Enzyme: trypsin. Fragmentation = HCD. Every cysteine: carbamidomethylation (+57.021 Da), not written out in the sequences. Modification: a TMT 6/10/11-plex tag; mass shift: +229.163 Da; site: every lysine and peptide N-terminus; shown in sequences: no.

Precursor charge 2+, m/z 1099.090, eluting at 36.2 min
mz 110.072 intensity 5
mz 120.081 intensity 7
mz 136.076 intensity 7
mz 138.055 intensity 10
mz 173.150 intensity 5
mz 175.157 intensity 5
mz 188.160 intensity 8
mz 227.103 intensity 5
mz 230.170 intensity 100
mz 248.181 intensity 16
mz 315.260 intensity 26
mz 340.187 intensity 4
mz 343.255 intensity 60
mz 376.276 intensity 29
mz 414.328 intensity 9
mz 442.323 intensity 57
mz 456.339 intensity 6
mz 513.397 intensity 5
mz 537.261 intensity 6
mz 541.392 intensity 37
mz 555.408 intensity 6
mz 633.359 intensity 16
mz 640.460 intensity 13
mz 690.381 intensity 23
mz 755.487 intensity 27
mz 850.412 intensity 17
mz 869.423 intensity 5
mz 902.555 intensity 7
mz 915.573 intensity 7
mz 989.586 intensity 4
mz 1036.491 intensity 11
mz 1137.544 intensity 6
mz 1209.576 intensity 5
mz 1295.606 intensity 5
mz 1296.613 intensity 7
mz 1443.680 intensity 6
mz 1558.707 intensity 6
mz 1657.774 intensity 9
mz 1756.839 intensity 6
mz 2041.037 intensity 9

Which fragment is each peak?
| m/z | ion |
|---|---|
| 376.276 | y1 +K |
| 633.359 | y3 +PC |
| 690.381 | y4 +G |
| 850.412 | y5 +C |
| 1036.491 | y6 +W |
| 1137.544 | y7 +T |
| 1295.606 | y9 +SA |
| 343.255 | b1 +L |
| 442.323 | b2 +V |
| 541.392 | b3 +V |
| 640.460 | b4 +V |
| 755.487 | b5 +D |
| 902.555 | b6 +F |
| 989.586 | b7 +S |
| 869.423 | y13-H2O 2+ |
| 315.260 | a1 |
| 414.328 | a2 |
| 513.397 | a3 |
| 120.081 | immonium F |
| 230.170 | tag ion |
| 1296.613 | y9 M+1 |

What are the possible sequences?
LVVVDFSATWCGPCK
Estimated probability: 99%
Could also be: none found

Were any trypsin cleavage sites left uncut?
No, none.